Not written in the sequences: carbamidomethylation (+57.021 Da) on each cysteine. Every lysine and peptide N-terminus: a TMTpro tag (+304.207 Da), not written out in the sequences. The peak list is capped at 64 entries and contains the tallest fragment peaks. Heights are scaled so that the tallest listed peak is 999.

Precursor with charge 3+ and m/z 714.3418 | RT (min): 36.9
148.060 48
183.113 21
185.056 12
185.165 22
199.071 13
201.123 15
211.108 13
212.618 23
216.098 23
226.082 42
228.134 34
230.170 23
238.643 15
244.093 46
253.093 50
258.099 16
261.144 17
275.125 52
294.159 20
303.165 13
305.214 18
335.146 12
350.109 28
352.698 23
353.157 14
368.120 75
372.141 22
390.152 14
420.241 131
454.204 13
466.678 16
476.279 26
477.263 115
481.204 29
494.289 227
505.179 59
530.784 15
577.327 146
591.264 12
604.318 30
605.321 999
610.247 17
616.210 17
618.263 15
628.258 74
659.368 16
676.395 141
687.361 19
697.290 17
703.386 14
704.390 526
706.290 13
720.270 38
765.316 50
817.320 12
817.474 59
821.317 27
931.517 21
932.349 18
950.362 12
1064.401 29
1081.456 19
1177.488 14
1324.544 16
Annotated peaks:
148.06: y1
216.10: internal SQ
226.08: internal NE-H2O
228.13: internal QV
244.09: internal NE
253.09: internal HD
261.14: y2
275.13: internal HH
305.21: whole tag
335.15: internal SQH-H2O
353.16: internal SQH
368.12: internal HDD
390.15: internal HHD
420.24: b1
454.20: internal TSQH
477.26: b2
481.20: internal HDDL
505.18: internal HHDD
577.33: a3
605.32: b3
610.25: y5-H2O
628.26: y5
676.40: a4
687.36: b4-NH3
704.39: b4
765.32: y6
817.47: b5
931.52: b6
1081.46: y9
1324.54: y11
ID: DGQVINETSQHHDDLE
Est. probability: 99%
Mods: only the fixed ones; Elemental formula: C82[13C]7H138N24[15N]2O35; Theoretical neutral mass: 2139.9993 Da; Mass error: +2.0 ppm; Matched intensity: 77%; Cleavages seen: 11 of 15; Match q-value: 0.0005; Organism: Mus musculus; Observed mass: 2140.004 Da; Order taken from the database: T8-Q10, H12-D14

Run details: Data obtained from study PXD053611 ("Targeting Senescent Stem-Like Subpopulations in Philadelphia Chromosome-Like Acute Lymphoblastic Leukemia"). In terms of species, the sample is from Mus musculus. The sample: run type: fraction series; material: leukemia cells from xenograft; health: CRLF2-rearranged Ph-like B-cell acute lymphoblastic leukemia; treatment: ruxolitinib in vivo; extract: TiO2 phosphopeptide enrichment; mixed channels: ruxolitinib 0, 3, 7, 28, 56 days in two xenograft models; fraction: 15. The proteins underwent trypsin digestion. The instrument was Q Exactive HF, and the fragmentation method was HCD.